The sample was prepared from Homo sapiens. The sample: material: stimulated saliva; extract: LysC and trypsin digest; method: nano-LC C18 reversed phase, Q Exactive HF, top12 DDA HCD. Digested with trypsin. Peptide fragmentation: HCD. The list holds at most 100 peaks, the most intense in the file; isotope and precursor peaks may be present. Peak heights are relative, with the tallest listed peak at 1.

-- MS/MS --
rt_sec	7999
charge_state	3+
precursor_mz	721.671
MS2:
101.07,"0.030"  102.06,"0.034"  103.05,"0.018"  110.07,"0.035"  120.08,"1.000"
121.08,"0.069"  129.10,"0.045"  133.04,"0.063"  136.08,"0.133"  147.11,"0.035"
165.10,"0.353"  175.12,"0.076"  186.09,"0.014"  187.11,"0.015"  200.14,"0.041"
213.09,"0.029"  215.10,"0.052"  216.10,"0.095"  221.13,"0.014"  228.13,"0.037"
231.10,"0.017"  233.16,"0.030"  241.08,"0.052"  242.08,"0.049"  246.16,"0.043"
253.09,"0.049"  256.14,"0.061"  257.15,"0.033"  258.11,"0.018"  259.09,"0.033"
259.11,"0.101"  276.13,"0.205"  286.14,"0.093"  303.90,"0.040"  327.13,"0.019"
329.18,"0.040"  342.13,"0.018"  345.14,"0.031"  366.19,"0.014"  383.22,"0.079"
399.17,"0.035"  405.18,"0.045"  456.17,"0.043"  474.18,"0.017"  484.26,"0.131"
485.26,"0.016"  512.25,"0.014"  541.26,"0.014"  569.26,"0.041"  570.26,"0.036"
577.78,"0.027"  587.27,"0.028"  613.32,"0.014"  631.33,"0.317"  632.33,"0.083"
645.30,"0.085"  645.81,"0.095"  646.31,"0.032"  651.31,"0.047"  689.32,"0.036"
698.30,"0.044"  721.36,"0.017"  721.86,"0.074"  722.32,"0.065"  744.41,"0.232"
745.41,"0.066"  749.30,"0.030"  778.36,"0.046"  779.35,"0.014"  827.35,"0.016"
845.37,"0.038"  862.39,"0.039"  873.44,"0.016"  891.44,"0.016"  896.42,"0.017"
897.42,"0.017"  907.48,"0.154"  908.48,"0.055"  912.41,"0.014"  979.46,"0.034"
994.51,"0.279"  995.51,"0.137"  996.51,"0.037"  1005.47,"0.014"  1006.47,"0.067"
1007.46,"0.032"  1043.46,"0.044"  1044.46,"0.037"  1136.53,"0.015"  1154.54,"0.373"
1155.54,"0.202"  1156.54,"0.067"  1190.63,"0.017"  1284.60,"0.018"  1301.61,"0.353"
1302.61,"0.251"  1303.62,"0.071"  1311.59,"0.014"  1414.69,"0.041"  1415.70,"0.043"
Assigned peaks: 101.07 imm(Q); 102.06 imm(E); 110.07 imm(H); 120.08 imm(F); 121.08 imm(F) isotope; 133.04 imm(C(cam)); 136.08 imm(Y); 175.12 y1; 200.14 internal-NI-CO; 213.09 internal-Q[Deamidated]T-H2O; 216.10 internal-TN; 228.13 internal-NI; 231.10 internal-Q[Deamidated]T; 241.08 internal-EQ[Deamidated]-H2O; 246.16 y2; 258.11 internal-QE; 259.09 internal-EQ[Deamidated]; 259.11 b2-NH3; 276.13 b2; 327.13 internal-Q[Deamidated]TN-H2O; 329.18 internal-TNI; 345.14 internal-Q[Deamidated]TN; 366.19 y3-NH3; 383.22 y3; 405.18 b3; 474.18 internal-EQ[Deamidated]TN; 484.26 y4; 485.26 y4 isotope; 569.26 y9-NH3 2+; 577.78 y9 2+; 613.32 y5-H2O; 631.33 y5; 632.33 y5 isotope; 651.31 y10 2+; 744.41 y6; 745.41 y6 isotope; 749.30 b6; 845.37 b7-NH3; 862.39 b7; 907.48 y7; 908.48 y7 isotope; 994.51 y8; 995.51 y8 isotope; 996.51 y8 2nd isotope; 1136.53 y9-H2O; 1154.54 y9; 1155.54 y9 isotope; 1156.54 y9 2nd isotope; 1301.61 y10; 1302.61 y10 isotope; 1303.62 y10 2nd isotope; 1414.69 y11; 1415.70 y11 isotope
Best match: FQEQ[Deamidated]TNIFC[Carbamidomethyl]SYIFTHAR (confidence 99%)
Modified residues: deamidation on Q4 and carbamidomethylation on C9 | Calculated mass: 2161.9891 Da | Cleavages seen: 13 of 16 | Taxon: Homo sapiens | Precursor neutral mass: 2161.991 Da